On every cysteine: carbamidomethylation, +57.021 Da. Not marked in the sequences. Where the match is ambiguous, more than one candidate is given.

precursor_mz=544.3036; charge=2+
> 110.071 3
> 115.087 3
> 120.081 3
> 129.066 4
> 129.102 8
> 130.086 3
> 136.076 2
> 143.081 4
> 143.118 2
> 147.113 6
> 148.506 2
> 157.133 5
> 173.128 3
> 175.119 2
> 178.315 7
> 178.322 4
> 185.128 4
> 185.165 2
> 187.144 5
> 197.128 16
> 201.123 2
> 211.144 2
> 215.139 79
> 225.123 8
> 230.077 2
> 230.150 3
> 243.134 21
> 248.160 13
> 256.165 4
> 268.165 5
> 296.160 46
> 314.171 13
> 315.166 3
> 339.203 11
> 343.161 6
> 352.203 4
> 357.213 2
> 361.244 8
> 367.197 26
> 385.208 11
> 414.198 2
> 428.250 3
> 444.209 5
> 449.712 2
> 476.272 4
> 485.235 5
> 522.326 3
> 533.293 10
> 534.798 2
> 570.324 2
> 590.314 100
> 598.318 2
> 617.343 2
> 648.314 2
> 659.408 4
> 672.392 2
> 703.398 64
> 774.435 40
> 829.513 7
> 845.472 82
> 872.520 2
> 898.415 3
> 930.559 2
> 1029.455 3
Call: EIAALGGDITK (0.99)
PTMs: none
Chemical formula: C47H82N12O17
Precursor mass error: +0.5 ppm
Intensity explained: 81%
Cleavages seen: 9 of 10
Neutral mass: 1086.593 Da
Fragment annotation: 115.09: AA-CO internal | 129.10: y1-H2O | 130.09: y1-NH3 | 143.08: AA internal | 147.11: y1 | 157.13: IA-CO internal | 185.13: IA internal | 215.14: a2 | 225.12: b2-H2O | 230.08: GGD internal | 230.15: y2-H2O | 243.13: b2 | 248.16: y2 | 256.17: IAA internal | 296.16: b3-H2O | 314.17: b3 | 343.16: LGGD internal | 352.20: y7²⁺ | 357.21: a4 | 361.24: y3 | 367.20: b4-H2O | 385.21: b4 | 476.27: y4 | 533.29: y5 | 590.31: y6 | 703.40: y7 | 774.44: y8 | 845.47: y9

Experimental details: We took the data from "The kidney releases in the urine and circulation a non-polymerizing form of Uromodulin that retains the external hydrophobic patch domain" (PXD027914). The sample: organism: Homo sapiens; method: Orbitrap Fusion Lumos, trypsin digest, EThcD. Digestion enzyme: trypsin. The fragments were produced by HCD.